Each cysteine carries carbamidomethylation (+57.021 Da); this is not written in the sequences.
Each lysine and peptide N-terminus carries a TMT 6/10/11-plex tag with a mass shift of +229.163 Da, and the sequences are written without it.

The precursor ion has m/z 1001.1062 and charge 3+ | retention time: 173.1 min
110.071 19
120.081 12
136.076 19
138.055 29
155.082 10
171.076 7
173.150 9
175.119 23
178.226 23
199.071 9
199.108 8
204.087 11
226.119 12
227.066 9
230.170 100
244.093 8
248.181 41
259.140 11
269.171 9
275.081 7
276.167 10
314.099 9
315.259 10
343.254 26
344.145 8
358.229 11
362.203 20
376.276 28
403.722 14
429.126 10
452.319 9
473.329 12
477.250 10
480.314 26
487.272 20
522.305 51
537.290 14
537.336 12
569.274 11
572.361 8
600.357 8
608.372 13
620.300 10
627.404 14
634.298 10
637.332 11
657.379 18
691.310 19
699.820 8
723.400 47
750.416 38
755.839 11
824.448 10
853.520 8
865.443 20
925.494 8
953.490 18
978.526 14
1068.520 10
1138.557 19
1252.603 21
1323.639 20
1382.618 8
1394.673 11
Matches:
* LHGADTEDS(+79.97)EDQAANCLDLDFVTR (99%)
PTMs: phosphorylation on S9 | Calculated monoisotopic mass: 3000.3011 Da | Precursor error: -1.4 ppm | Explained intensity: 64% | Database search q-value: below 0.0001 | Organism: Mus musculus | Order taken from the database: S9-Q12, F21-V22
Fragment ions: immonium H 110.071, immonium F 120.081, y1 175.119, whole tag 230.170, internal DQ 244.093, y2-17 259.140, b3^2 269.171, internal NC 275.081, y2 276.167, a1 315.259, b1 343.254, internal DLD 344.145, b5^2 362.203, b6-18^2 403.722, a2 452.319, b7^2 477.250, b2 480.314, y4 522.305, b3 537.336, b9-98^2 569.274, b4 608.372, y5-17 620.300, y5 637.332, b11-98^2 691.310, b5 723.400, y6 750.416, b6 824.448, y7 865.443, a7 925.494, b7 953.490, y8 978.526, b8 1068.520, y9 1138.557, y10 1252.603, y11 1323.639, y12 1394.673

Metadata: Taxon: Mus musculus. Conditions of this sample: strain: mouse embryonic fibroblasts; material: cells; medium: 25 mM glucose medium; extract: Fe-NTA phosphopeptide enrichment; mixed genotypes: IRE1 knockout and IRE1 knockout with IRE1-HA re-expression. The enzyme used for digestion was trypsin. The spectra come from Orbitrap Fusion Lumos, and fragmentation was by HCD.